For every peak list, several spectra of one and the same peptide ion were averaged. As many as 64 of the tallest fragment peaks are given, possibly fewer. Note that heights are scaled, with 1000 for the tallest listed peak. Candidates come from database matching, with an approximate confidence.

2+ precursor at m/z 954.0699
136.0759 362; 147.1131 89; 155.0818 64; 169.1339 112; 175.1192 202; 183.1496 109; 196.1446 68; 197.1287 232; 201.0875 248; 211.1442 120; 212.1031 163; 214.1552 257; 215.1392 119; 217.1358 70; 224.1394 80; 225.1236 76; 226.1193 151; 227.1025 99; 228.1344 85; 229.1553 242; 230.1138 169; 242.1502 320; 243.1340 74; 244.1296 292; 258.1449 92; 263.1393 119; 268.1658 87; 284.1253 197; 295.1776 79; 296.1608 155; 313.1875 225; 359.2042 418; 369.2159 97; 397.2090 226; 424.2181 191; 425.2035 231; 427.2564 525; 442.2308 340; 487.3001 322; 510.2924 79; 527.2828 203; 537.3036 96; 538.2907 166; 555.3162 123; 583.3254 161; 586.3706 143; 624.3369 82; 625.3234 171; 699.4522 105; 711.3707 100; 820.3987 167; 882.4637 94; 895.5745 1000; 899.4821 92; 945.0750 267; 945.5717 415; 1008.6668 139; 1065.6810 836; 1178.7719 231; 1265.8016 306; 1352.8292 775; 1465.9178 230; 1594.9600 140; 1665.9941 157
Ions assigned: 169.13 internal PV-CO, 175.12 y1, 183.15 internal LP-CO, 197.13 internal PV, 201.09 internal AE, 211.14 internal LP, 214.16 a2, 215.14 internal EI-CO, 224.14 b2-H2O, 225.12 b2-NH3, 242.15 b2, 243.13 internal EI, 258.14 internal SLG, 268.17 internal GLP, 295.18 b3-H2O, 296.16 b3-NH3, 313.19 b3, 359.20 y3, 424.22 b4-H2O, 425.20 b4-NH3, 427.26 internal LAEI, 442.23 b4, 487.30 y4, 537.30 b5-H2O, 538.29 b5-NH3, 555.32 b5, 586.37 y5, 624.34 b6-H2O, 625.32 b6-NH3, 699.45 y6, 711.37 b7-H2O, 882.46 b9-NH3, 895.57 y8, 899.48 b9, 945.08 p-H2O^2, 945.57 p-H2O^2 isotope, 1008.67 y9, 1065.68 y10, 1178.77 y11, 1265.80 y12, 1352.83 y13, 1465.92 y14, 1594.96 y15, 1665.99 y16
Proposed sequence: QLAEISSLGLPVIVKPSR
Assignment confidence: very high, 99%
PTMs: none
Explained intensity: 77%
Order taken from the database: Q1-L2, P11-V12, P16-S17

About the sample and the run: Taxonomy: Escherichia coli. Fragmented using HCD.